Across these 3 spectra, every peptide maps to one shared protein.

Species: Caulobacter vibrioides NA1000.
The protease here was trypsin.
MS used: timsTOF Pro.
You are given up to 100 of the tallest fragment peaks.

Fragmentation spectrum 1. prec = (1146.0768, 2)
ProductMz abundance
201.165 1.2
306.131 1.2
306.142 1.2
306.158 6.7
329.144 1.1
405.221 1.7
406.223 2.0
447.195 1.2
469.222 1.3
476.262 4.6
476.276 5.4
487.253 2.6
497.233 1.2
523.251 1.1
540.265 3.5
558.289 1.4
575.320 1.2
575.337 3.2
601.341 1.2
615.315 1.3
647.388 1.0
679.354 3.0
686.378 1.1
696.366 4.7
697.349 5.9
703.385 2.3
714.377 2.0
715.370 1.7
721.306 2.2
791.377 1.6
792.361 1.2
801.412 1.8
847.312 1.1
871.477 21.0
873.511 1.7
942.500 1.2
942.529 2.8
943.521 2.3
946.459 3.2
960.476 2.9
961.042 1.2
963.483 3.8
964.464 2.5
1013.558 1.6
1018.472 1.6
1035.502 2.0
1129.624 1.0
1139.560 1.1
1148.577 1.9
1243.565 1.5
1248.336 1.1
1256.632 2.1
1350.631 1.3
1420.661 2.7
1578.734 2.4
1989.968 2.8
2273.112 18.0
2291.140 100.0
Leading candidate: STLANAGVSYANEAAPAGAVAVMR [0.99]
Ions assigned: 2291.140 (parent) | 871.477 (y9) | 306.158 (y2) | 697.349 (b8-NH3) | 696.366 (b8-H2O) | 476.262 (y4) | 540.265 (b6-H2O) | 575.337 (y5) | 946.459 (b10-H2O) | 1989.968 (y21) | 942.529 (y10) | 1420.661 (b15) | 487.253 (b5) | 964.464 (b10) | 703.385 (y7) | 1256.632 (y13) | 714.377 (b8) | 1035.502 (b11) | 801.412 (b9) | 405.221 (y3) | 1013.558 (y11) | 1018.472 (b11-NH3) | 558.289 (b6) | 615.315 (b7) | 686.378 (y7-NH3)

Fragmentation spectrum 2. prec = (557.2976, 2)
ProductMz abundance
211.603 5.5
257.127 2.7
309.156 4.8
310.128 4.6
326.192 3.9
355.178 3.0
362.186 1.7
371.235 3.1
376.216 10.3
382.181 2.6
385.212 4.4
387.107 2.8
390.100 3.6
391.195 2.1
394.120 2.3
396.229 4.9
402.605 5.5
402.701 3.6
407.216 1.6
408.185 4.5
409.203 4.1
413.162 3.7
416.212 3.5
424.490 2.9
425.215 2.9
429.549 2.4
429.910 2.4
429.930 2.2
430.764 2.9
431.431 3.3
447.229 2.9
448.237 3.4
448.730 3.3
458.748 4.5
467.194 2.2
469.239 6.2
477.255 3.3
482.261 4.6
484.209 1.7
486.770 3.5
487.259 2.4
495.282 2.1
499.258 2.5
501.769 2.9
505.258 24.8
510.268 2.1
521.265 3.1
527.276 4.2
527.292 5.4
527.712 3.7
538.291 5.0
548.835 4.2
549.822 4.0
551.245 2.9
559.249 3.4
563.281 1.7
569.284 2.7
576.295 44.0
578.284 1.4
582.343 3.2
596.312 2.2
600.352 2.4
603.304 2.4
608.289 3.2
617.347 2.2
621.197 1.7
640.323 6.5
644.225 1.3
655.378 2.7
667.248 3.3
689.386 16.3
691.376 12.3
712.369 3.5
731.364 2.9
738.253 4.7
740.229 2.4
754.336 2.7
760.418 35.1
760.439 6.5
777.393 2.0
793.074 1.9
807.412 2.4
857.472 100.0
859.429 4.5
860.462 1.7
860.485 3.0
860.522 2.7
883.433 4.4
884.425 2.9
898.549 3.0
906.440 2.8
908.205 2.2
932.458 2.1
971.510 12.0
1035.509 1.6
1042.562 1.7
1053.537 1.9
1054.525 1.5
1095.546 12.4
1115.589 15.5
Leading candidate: AANPALAEASAK [0.99]
Ions assigned: 857.472 (y9) | 576.295 (y6) | 760.418 (y8) | 505.258 (y5) | 689.386 (y7) | 971.510 (y10) | 376.216 (y4) | 538.291 (b6) | 482.261 (internal PALAE) | 408.185 (b5-NH3) | 477.255 (y10-H2O²⁺) | 521.265 (b6-NH3) | 425.215 (b5) | 257.127 (b3) | 487.259 (y5-H2O) | 1042.562 (y11)

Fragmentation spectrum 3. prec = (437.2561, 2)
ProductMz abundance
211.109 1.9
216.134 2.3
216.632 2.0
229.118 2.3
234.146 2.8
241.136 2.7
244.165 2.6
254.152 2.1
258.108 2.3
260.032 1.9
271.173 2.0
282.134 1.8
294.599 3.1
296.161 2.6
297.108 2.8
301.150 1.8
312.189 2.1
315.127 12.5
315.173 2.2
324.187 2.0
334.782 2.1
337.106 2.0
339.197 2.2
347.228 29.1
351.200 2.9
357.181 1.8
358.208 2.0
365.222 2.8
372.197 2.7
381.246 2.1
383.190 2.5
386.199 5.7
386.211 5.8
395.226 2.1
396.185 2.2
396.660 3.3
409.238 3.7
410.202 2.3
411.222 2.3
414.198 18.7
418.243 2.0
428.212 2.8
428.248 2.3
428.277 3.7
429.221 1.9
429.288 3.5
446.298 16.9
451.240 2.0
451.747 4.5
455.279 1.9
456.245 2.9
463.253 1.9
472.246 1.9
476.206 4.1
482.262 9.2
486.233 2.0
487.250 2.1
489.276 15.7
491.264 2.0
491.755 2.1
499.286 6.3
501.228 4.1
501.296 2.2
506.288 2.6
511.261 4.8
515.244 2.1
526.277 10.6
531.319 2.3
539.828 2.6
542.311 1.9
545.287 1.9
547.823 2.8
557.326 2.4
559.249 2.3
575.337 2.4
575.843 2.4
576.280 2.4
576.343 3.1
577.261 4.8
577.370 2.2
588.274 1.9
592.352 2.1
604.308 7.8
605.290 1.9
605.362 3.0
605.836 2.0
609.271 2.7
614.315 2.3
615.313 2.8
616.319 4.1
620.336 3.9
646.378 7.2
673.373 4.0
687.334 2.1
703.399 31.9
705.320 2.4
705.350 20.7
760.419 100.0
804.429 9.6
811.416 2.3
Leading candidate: IGGAEVLSK [0.99]
Ions assigned: 760.419 (y8) | 703.399 (y7) | 347.228 (y3) | 446.298 (y4) | 646.378 (y6) | 234.146 (y2) | 428.212 (b5) | 372.197 (y8-NH3²⁺) | 575.337 (y5) | 557.326 (y5-H2O) | 258.108 (internal GAE) | 216.134 (y2-H2O) | 410.202 (b5-H2O) | 428.248 (parent-H2O²⁺)

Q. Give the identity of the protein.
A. Major facilitator superfamily transporter (CCNA_00025, A0A0H3C3L7).

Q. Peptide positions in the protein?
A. AANPALAEASAK (335-346), STLANAGVSYANEAAPAGAVAVMR (379-402), IGGAEVLSK (403-411).

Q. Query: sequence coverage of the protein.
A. Coverage 8% (45/550 residues).